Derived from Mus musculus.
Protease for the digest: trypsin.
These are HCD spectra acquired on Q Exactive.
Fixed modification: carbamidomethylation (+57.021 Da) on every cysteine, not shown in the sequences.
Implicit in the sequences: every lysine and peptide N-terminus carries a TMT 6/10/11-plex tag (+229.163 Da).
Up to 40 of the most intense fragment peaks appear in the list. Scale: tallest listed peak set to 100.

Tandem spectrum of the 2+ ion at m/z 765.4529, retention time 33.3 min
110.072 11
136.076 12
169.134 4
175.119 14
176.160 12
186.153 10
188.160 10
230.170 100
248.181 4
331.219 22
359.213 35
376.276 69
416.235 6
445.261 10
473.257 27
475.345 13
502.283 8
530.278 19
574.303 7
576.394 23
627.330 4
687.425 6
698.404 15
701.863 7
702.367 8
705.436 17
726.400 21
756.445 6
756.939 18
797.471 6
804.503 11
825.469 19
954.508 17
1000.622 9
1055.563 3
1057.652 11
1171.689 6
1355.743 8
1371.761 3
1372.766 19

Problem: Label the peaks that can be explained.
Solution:
376.276	y1 +K
475.345	y2 +V
576.394	y3 +T
705.436	y4 +E
804.503	y5 +V
1000.622	y7 +PV
1057.652	y8 +G
1171.689	y9 +N
359.213	b1 +E
473.257	b2 +N
530.278	b3 +G
627.330	b4 +P
726.400	b5 +V
825.469	b6 +V
954.508	b7 +E
1055.563	b8 +T
687.425	y4-H2O
331.219	a1
445.261	a2
502.283	a3
698.404	a5
797.471	a6
756.445	prec-H2O++
756.939	prec-NH3++
230.170	whole tag

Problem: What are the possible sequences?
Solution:
#1 ENGPVVETVK - very strong, 99%

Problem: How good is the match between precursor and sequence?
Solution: The m/z should be 765.4506 in theory, so the error is +3.0 ppm.

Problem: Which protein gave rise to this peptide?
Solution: Polyribonucleotide nucleotidyltransferase 1, mitochondrial (Pnpt1, Q8K1R3), residues 602 to 611.